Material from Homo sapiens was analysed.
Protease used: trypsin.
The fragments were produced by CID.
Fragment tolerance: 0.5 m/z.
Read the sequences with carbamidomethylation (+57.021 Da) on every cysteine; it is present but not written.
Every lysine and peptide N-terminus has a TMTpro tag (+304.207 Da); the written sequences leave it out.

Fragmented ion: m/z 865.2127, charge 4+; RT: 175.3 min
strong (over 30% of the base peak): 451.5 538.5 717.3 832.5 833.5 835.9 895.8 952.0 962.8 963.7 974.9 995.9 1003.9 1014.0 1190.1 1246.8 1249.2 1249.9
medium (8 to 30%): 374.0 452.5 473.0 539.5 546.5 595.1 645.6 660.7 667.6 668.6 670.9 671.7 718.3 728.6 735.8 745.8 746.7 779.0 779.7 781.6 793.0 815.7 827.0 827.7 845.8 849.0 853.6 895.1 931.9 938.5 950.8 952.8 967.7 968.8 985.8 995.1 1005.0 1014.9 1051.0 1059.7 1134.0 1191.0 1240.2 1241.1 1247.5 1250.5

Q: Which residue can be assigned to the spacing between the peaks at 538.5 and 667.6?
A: A difference of 129.1 is observed; it matches glutamate (E), residue mass 129.0.

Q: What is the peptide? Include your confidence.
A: QLVTSEPEMIGAEVISEFLINGEESK
How sure: 0.99

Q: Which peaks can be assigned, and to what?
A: y(1) = 451.5, y(1) M+1 = 452.5, y(2) = 538.5, y(2) M+1 = 539.5, b(2) = 546.5, b(3) = 645.6, y(3) = 667.6, y(3) M+1 = 668.6, y(10)++ = 735.8, y(11)++ = 779.0, b(5)-H2O = 815.7, b(13)++ = 845.8, y(5) = 853.6, b(14)++ = 895.1, b(15)++ = 952.0, b(6) = 962.8, b(6) M+1 = 963.7, y(6) = 967.7, y(16)++ = 1014.0, b(7) or b(17)++ = 1059.7

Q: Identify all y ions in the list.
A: y1, y2, y3, y5, y6, y10, y11 and y16.

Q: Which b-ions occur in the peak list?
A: b2, b3, b6, b13, b14 and b15.